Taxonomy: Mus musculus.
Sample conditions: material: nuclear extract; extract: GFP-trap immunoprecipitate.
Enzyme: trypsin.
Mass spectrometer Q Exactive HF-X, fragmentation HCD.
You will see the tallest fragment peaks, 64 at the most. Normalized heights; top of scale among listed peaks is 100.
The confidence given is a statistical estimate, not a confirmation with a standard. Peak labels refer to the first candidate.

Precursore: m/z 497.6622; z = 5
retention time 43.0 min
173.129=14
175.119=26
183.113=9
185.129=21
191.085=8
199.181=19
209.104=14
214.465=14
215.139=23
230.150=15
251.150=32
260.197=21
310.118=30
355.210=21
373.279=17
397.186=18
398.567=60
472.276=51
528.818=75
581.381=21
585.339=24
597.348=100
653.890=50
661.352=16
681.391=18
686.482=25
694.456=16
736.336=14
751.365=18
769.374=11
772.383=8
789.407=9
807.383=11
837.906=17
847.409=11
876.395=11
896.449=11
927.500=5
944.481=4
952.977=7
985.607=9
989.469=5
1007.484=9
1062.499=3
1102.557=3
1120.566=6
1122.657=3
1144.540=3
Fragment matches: 230.150 [y4^2], 661.352 [y6 +SD], 789.407 [y7 +Q], 1062.499 [y10 +SGE], 769.374 [b7], 772.383 [y7-17], 751.365 [b7-18]
Leading candidate: EKPDGELLGIKLESGEQSDPKSK (low, 60%)
Probably mixed in: LEQHGGNASLIIIK/3 at m/z 498.29, with 260.197 [y2], 373.279 [y3], 686.482 [y6], 736.336 [b7], 985.607 [y10], 1007.484 [b10], 1122.657 [y11]